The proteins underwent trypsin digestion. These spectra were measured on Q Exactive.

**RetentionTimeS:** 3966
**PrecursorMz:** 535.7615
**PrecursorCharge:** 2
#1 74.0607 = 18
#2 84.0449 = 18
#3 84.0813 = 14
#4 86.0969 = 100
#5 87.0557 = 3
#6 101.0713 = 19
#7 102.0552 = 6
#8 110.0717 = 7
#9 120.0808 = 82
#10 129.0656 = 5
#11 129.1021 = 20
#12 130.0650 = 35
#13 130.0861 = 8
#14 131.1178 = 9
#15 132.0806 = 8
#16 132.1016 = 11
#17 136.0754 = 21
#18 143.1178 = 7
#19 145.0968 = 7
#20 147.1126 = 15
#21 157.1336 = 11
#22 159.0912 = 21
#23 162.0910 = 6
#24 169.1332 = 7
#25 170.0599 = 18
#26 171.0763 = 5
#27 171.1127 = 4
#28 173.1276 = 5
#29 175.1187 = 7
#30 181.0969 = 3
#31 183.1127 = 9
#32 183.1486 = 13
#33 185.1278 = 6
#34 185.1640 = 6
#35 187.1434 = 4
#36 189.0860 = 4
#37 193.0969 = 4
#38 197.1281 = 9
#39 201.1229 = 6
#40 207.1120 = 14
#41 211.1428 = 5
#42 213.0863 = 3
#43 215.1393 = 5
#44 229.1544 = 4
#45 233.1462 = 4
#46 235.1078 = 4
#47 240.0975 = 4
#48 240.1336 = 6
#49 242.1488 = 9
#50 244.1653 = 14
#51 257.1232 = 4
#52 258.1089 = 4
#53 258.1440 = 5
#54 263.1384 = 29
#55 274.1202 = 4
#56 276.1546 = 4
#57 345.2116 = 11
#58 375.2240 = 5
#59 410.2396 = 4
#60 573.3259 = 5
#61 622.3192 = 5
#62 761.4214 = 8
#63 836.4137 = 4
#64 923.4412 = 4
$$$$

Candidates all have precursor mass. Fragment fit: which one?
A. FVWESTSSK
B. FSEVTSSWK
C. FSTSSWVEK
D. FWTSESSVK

Choose C, FSTSSWVEK. How many b and y ions match? 2 for A, 4 for B, 6 for C and 2 for D.

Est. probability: 99%
Ion assignments:
y1 147.1126
y2 276.1546
y3 375.2240
y7 836.4137
y8 923.4412
b2 235.1078
y1-H2O 129.1021
y1-NH3 130.0861
y2-H2O 258.1440
a2 207.1120
immonium T 74.0607
immonium E-H2O 84.0449
immonium K-NH3 84.0813
immonium E 102.0552
immonium F 120.0808
immonium W 159.0912